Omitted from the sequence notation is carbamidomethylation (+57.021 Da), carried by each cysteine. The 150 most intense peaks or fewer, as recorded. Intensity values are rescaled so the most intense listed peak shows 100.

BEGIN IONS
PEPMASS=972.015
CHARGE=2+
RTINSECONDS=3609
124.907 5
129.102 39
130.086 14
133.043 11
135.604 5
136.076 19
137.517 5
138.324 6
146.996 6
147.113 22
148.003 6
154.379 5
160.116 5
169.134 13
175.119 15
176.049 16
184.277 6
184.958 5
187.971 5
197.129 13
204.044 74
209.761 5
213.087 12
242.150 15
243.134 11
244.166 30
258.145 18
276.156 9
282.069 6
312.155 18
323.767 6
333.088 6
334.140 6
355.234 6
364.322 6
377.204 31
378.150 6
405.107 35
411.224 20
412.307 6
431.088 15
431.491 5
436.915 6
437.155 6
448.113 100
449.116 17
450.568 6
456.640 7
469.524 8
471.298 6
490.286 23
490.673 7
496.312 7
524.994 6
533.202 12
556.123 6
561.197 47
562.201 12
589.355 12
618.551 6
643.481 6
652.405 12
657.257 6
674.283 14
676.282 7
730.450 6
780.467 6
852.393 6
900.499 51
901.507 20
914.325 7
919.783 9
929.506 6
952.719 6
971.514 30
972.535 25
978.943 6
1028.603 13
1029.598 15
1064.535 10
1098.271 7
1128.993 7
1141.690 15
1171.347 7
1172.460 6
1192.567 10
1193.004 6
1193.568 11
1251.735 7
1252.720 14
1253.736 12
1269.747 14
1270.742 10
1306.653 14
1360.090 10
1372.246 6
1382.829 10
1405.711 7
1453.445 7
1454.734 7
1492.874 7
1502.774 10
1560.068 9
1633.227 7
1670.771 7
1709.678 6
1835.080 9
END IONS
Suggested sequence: (carb)-CEDIIQLKPDVVITEK
Posterior probability: 99%
Not ruled out: none
Monoisotopic mass: 1942.0081 Da; Share of listed intensity explained: 52%; Cleavages seen: 13 of 15; Measured neutral mass: 1942.015 Da; Stretches of unproven order: P9-V11
Labelled peaks:
  448.113 b3
  204.044 b1
  900.499 y8
  561.197 b4
  129.102 y1-H2O
  377.204 y3
  490.286 y4
  147.113 y1
  901.507 y8 isotope
  411.224 int. PDVV
  312.155 int. PDV
  258.145 y2-H2O
  449.116 b3 isotope
  176.049 a1
  1141.690 y10
  242.150 int. IQ
  1029.598 y9 isotope
  1269.747 y11
  130.086 y1-NH3
  1252.720 y11-NH3
  674.283 b5
  1028.603 y9
  533.202 a4
  213.087 int. PD
  562.201 b4 isotope
  589.355 y5
  133.043 imm. C(cam)
  1270.742 y11 isotope
  1382.829 y12
  276.156 y2
  1251.735 y11-H2O
  333.088 b2
  355.234 int. IIQ

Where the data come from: Sample origin: Homo sapiens. Sample details: clinical group: histologically normal; time: adult; material: esophagus; extract: basic reversed-phase peptide fractionation; method: basic reversed-phase fractionation, LTQ Orbitrap Elite; fraction: 10. Method used for fragmentation: HCD.